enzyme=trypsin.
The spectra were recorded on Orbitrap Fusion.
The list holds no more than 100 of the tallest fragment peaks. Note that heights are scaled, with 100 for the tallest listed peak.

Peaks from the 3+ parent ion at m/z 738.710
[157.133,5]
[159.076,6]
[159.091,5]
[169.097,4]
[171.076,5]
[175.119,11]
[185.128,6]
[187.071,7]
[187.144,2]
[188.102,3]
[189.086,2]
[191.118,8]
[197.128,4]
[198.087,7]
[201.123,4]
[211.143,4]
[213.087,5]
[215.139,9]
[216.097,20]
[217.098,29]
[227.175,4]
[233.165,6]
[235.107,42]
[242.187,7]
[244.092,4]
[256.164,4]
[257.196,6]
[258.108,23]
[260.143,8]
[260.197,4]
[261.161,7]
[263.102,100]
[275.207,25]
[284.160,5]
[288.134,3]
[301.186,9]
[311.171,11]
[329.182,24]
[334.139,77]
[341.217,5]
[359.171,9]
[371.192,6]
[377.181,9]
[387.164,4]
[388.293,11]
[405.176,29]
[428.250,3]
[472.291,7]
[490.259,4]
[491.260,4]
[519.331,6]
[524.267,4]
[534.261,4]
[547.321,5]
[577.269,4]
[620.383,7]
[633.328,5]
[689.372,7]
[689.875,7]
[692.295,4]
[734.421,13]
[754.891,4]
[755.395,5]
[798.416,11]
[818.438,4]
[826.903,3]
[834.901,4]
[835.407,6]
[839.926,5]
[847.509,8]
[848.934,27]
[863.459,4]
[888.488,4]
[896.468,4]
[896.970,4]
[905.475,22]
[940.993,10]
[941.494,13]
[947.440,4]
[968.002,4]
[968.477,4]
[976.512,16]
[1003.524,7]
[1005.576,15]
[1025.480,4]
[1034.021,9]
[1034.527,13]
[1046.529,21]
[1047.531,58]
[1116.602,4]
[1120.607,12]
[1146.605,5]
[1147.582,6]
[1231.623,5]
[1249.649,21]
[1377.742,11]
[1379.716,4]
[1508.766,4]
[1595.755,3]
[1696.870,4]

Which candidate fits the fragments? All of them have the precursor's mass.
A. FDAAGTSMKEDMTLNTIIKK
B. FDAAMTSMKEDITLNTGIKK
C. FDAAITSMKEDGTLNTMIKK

Result: C, FDAAITSMKEDGTLNTMIKK.

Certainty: 0.99
Peak labels:
* 275.207 = y2+
* 388.293 = y3+
* 519.331 = y4+
* 620.383 = y5+
* 734.421 = y6+
* 847.509 = y7+
* 1005.576 = y9+
* 1120.607 = y10+
* 1249.649 = y11+
* 1377.742 = y12+
* 689.372 = y12++
* 1508.766 = y13+
* 754.891 = y13++
* 798.416 = y14++
* 1696.870 = y15+
* 848.934 = y15++
* 905.475 = y16++
* 940.993 = y17++
* 976.512 = y18++
* 1034.021 = y19++
* 263.102 = b2+
* 334.139 = b3+
* 405.176 = b4+
* 257.196 = y2-H2O+
* 1231.623 = y11-H2O+
* 839.926 = y15-H2O++
* 896.468 = y16-H2O++
* 896.970 = y16-NH3++
* 968.002 = y18-NH3++
* 387.164 = b4-H2O+
* 235.107 = a2+
* 377.181 = a4+
* 157.133 = int(AI-CO)
* 159.076 = int(GT)
* 171.076 = int(TS-H2O)
* 185.128 = int(AI)
* 187.071 = int(DA)
* 187.144 = int(IT-CO)
* 188.102 = int(NT-CO)
* 189.086 = int(TS)
* 197.128 = int(IT-H2O)
* 198.087 = int(NT-H2O)
* 215.139 = int(IT)
* 216.097 = int(NT)
* 242.187 = int(IK)
* 256.164 = int(AAI)
* 258.108 = int(DAA)
* 260.143 = int(MK)
* 311.171 = int(TLN-H2O)
* 329.182 = int(TLN)
* 371.192 = int(DAAI)
* 689.875 = y12++ isotope
* 755.395 = y13++ isotope
* 941.494 = y17++ isotope
* 1034.527 = y19++ isotope